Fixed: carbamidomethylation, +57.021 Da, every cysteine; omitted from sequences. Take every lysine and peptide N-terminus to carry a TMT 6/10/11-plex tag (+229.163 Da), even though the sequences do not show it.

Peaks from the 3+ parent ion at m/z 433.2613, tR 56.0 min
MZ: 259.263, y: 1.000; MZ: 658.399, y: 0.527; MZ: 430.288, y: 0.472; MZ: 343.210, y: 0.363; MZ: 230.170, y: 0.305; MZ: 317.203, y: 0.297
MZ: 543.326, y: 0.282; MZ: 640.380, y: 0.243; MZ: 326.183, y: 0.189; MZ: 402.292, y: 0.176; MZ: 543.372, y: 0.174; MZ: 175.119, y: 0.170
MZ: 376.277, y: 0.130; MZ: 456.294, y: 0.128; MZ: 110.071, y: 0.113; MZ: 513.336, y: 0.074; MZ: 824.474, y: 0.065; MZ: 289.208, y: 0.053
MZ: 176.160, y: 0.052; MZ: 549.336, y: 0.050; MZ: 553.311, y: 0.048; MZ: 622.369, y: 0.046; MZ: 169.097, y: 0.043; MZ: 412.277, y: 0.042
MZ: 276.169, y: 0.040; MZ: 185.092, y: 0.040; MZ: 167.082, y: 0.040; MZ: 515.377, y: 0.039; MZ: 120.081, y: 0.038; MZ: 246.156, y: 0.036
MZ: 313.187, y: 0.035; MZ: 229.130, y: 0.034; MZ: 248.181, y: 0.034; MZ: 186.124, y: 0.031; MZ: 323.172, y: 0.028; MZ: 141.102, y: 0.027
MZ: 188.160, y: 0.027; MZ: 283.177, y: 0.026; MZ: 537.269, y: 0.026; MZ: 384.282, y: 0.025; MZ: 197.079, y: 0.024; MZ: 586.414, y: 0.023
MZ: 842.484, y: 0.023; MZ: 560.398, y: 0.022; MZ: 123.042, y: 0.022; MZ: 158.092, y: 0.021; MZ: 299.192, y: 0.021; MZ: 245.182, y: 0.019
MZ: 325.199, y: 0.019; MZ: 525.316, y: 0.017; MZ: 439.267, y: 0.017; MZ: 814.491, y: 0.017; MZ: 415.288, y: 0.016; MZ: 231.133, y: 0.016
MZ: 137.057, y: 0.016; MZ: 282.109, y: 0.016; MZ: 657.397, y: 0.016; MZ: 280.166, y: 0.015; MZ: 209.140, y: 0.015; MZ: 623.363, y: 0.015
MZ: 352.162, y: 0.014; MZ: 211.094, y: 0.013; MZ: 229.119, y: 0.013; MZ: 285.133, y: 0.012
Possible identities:
1. SILDPSLPAR, 65%
2. SLLDPSLPAR, 30%
Leucine and isoleucine cannot be told apart here.
Neutral mass: 1296.762 Da
Assigned peaks (best match): 141.102 (internal PA-CO); 158.092 (y1-NH3); 167.082 (internal PS-H2O); 169.097 (internal PA); 175.119 (y1); 185.092 (internal PS); 229.119 (internal LD); 229.130 (y2-NH3); 230.170 (intact tag); 246.156 (y2); 289.208 (a1); 317.203 (b1); 325.199 (y3-H2O); 326.183 (y3-NH3); 343.210 (y3); 402.292 (a2); 412.277 (b2-H2O); 430.288 (b2); 439.267 (y4-NH3); 456.294 (y4); 515.377 (a3); 525.316 (y5-H2O); 543.326 (y5); 543.372 (b3); 622.369 (y6-H2O); 640.380 (y6); 658.399 (b4); 814.491 (a6); 824.474 (b6-H2O); 842.484 (b6)

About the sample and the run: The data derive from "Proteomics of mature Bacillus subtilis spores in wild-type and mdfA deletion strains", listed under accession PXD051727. Sample source (organism): Bacillus subtilis PY79. The sample: strain: PY79; material: mature spores; extract: high pH reversed-phase peptide fraction; fraction: 4. Protease for the digest: trypsin. Mass spectrometer: Orbitrap Fusion.